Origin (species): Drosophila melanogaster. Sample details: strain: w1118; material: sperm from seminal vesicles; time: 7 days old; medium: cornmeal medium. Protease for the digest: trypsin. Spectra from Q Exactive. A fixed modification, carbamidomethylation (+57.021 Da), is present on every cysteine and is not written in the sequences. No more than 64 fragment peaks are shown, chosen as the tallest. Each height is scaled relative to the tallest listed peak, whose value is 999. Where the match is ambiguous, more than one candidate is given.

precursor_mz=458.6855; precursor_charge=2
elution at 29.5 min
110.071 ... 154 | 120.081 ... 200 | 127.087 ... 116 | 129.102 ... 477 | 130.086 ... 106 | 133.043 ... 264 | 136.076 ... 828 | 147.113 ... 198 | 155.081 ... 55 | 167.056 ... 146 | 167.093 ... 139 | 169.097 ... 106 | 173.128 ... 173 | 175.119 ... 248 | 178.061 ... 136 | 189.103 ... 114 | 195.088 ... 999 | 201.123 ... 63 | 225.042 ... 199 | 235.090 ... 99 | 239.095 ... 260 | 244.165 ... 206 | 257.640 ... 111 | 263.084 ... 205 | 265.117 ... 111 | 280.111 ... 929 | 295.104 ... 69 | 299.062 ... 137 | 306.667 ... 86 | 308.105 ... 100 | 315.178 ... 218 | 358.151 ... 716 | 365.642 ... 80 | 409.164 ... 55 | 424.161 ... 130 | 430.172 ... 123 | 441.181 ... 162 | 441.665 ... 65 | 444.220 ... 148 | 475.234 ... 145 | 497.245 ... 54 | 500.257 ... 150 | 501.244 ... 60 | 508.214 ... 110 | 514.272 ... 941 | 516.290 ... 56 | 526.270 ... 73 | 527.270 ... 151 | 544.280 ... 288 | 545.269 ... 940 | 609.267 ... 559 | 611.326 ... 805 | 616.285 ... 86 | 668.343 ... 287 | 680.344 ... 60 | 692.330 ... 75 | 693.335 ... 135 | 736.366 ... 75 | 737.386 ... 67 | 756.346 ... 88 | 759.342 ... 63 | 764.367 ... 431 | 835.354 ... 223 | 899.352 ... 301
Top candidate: CFTEM(+15.99)GR
Confidence in the match: confident
Mods: oxidation on M5
Explained intensity: 25%
Source protein: Male fertility factor kl3 (kl-3, A8Y5B7)
Location: 2250-2256
Neutral mass: 915.356 Da
Order not shown by the fragments: E4-G6
Ion assignments:
  120.081 imm. F
  133.043 a1
  175.119 y1
  280.111 a2
  308.105 b2
  315.178 y3-CH4SO
  444.220 y4-CH4SO
  508.214 y4
  545.269 y5-CH4SO
  609.267 y5
  756.346 y6